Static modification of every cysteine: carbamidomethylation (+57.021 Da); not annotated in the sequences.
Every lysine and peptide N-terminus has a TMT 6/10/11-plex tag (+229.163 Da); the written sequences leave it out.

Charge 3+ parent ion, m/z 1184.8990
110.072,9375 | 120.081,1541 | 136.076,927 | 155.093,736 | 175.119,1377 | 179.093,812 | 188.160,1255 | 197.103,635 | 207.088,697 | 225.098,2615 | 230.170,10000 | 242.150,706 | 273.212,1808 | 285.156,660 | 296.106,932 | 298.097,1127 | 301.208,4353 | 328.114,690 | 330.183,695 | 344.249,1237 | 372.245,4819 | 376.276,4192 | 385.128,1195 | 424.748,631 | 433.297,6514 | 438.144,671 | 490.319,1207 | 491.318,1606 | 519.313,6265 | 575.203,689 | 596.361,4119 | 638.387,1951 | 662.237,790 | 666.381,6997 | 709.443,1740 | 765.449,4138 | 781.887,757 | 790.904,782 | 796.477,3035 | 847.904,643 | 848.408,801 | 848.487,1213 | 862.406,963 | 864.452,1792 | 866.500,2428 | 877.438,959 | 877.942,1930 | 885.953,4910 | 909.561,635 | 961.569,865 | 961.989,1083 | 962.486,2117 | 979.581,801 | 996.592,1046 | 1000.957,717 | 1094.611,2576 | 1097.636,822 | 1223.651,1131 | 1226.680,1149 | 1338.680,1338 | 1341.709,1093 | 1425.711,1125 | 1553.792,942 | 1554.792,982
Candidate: AAFFVTLDEDSHCYNPDDETSLSLYGK
Match probability: 99%
PTMs: only the fixed ones; Chemical formula: C152[13C]8H236N34[15N]2O53S; Calculated monoisotopic mass: 3551.6808 Da; Error: -1.6 ppm; Matched intensity: 79%; Cleavages seen: 23 of 26; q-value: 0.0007; Source protein: Carnitine O-palmitoyltransferase 1, muscle isoform (Cpt1b, Q924X2); Species: Mus musculus; Observed mass: 3551.675 Da; Stretches of unproven order: C13-N15, P16-D17
Assigned peaks:
imm(H)	110.072
imm(F)	120.081
imm(Y)	136.076
int(SH-CO)	197.103
int(SH-H2O)	207.088
int(SH)	225.098
cleaved tag	230.170
a1	273.212
int(HC)	298.097
b1	301.208
int(PDD)	328.114
a2	344.249
b2	372.245
y1	376.276
int(SHC)	385.128
y2	433.297
int(CYN)	438.144
a3	491.318
b3	519.313
int(HCYN)	575.203
y3	596.361
a4	638.387
b4	666.381
y4	709.443
b5	765.449
b12++	781.887
y5	796.477
b6-H2O	848.487
b6	866.500
y6	909.561
b7-H2O	961.569
b7	979.581
y7	996.592
b8	1094.611
y8	1097.636
b9	1223.651
y9	1226.680
b10	1338.680
y10	1341.709
b11	1425.711
y12	1553.792
y12 isotope	1554.792

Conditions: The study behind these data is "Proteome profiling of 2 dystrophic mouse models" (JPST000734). Derived from Mus musculus. The digest was prepared with trypsin. The instrument in this experiment was Q Exactive; ions were fragmented by HCD.